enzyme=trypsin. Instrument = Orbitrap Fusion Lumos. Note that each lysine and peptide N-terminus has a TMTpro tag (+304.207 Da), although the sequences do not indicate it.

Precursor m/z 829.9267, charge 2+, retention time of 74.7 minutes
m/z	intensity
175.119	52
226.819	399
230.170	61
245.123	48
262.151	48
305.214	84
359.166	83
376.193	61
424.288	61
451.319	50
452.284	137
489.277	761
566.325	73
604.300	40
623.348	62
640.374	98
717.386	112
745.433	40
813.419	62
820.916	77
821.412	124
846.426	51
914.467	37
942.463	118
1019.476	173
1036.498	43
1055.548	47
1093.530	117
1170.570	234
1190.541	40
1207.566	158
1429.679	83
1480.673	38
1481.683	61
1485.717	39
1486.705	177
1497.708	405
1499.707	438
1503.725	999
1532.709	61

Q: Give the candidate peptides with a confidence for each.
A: FNGW[Trp->Kynurenin]ELDINSR
Conf.: good

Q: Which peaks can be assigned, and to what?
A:
m/z 175.119: y1
m/z 245.123: y2-NH3
m/z 262.151: y2
m/z 305.214: tag ion
m/z 359.166: y3-NH3
m/z 376.193: y3
m/z 424.288: a1
m/z 452.284: b1
m/z 489.277: y4
m/z 566.325: b2
m/z 604.300: y5
m/z 623.348: b3
m/z 717.386: y6
m/z 813.419: b4
m/z 820.916: precursor-H2O++
m/z 821.412: precursor-NH3++
m/z 846.426: y7
m/z 914.467: a5
m/z 942.463: b5
m/z 1019.476: y8-NH3
m/z 1036.498: y8
m/z 1055.548: b6
m/z 1093.530: y9
m/z 1170.570: b7
m/z 1190.541: y10-NH3
m/z 1207.566: y10

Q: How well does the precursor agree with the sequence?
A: Theoretical m/z 829.9265; mass error +0.2 ppm.